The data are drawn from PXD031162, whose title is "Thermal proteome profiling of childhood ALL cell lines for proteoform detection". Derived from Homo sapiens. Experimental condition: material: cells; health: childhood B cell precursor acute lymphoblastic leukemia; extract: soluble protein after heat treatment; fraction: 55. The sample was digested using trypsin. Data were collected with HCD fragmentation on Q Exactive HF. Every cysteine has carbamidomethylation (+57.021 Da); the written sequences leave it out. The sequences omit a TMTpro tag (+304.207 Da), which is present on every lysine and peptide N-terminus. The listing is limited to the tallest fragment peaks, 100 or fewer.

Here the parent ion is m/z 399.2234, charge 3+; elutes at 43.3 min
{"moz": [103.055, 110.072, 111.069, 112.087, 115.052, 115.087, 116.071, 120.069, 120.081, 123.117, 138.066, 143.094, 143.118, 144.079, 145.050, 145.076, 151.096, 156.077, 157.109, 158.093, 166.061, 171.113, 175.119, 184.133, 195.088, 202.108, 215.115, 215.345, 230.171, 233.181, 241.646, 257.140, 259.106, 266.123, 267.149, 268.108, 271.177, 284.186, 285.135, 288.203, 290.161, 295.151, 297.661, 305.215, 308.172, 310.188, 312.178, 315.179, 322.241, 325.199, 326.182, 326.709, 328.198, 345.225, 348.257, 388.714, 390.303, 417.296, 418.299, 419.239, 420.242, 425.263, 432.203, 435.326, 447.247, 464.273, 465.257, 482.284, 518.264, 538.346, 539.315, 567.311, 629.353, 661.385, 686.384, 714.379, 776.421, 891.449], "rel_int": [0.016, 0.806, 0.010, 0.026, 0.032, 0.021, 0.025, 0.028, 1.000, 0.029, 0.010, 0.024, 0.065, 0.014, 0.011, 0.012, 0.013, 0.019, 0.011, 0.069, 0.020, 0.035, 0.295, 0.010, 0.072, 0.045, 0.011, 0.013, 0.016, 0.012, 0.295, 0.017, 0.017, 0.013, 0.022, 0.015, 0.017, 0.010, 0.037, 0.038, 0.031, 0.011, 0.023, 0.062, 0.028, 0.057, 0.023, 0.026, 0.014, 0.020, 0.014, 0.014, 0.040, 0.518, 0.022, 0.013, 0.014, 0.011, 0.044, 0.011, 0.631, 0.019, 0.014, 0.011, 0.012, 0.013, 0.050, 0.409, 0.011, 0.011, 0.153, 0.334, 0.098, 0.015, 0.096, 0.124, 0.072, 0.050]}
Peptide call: DFFHGLR
Probability correct: 99%
Chemical formula: C50[13C]7H83N13[15N]2O13 | Species: Homo sapiens | Measured neutral mass: 1194.648 Da | Residues whose order the peaks leave open: none
Identified fragments: imm F 120.081, imm H 110.072, b1 420.242, y3 345.225, y4 482.284, b2 567.311, y1 175.119, y4 2+ 241.646, a2 539.315, b3 714.379, y5 629.353, a3 686.384, internal HG 195.088, y6 776.421, y1-NH3 158.093, internal GL-CO 143.118, cleaved tag 305.215, y4-NH3 465.257, y3-NH3 328.198, y2 288.203, internal FH 285.135, internal GL 171.113, internal HGL 308.172, y5 2+ 315.179, imm R-NH3 112.087, y2-NH3 271.177, internal FH-CO 257.140, internal FFH 432.203, y4-H2O 464.273, y6 2+ 388.714, y1-H2O 157.109